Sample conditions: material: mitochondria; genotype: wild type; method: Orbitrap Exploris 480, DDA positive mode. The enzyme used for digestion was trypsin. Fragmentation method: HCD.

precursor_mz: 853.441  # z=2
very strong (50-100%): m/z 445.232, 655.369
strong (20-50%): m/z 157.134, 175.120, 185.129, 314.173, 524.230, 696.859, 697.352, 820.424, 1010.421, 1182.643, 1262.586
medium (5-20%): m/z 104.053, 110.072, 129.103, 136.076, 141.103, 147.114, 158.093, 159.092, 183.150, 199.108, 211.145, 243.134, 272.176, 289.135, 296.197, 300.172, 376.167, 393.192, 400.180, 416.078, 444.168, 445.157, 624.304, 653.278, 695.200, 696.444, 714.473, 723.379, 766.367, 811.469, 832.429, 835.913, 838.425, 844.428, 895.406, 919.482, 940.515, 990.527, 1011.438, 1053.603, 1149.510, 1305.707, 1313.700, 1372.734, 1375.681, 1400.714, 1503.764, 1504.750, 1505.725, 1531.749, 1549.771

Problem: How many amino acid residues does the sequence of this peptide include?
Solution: Residues: 14.

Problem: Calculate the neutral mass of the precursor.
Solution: With 1.00728 as the proton mass, (m/z − 1.00728) × 2 = 1704.867 Da.

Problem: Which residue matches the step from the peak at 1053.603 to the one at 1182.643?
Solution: For a gap of 129.040, the match is glutamate (E), with residue mass 129.043.

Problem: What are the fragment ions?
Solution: 175.120 is y_1 +R | 393.192 is y_3 +SM | 524.230 is y_4 +M | 653.278 is y_5 +E | 766.367 is y_6 +I | 895.406 is y_7 +E | 1010.421 is y_8 +D | 696.859 is y_11(2+) +ILR | 185.129 is b_2 +AI | 314.173 is b_3 +E | 696.444 is b_6 +ILR | 811.469 is b_7 +D | 940.515 is b_8 +E | 1053.603 is b_9 +I | 1182.643 is b_10 +E | 1313.700 is b_11 +M | 1400.714 is b_12 +S | 1531.749 is b_13 +M | 158.093 is y_1-NH3 | 289.135 is y_2-NH3 | 376.167 is y_3-NH3 | 1149.510 is y_9-NH3 | 1262.586 is y_10-NH3 | 1375.681 is y_11-NH3 | 157.134 is a_2 | 1503.764 is a_13 | 844.428 is precursor-H2O(2+) | 243.134 is int(IE) | 104.053 is immonium M

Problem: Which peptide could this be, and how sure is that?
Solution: AIEILRDEIEMSMR
P(correct): 0.99